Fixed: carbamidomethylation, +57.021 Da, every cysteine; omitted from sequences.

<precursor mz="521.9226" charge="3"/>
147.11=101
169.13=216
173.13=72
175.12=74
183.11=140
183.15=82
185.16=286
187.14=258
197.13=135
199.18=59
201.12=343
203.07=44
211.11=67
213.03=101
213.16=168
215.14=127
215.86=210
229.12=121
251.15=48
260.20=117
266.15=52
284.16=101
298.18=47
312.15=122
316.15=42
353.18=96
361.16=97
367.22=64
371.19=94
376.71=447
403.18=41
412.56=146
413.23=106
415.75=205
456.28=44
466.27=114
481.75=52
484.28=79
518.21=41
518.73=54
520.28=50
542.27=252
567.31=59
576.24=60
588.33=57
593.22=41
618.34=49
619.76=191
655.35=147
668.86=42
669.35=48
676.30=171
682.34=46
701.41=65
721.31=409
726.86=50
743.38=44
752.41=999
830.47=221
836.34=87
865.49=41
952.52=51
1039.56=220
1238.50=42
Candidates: unassigned
Precursor neutral mass: 1562.746 Da

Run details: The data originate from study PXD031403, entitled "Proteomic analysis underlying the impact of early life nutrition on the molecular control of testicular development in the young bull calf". Species of origin: Bos taurus. Conditions of this sample: material: testes parenchyma. Proteolytic enzyme: trypsin. The spectra come from Q Exactive, and fragmentation was by HCD.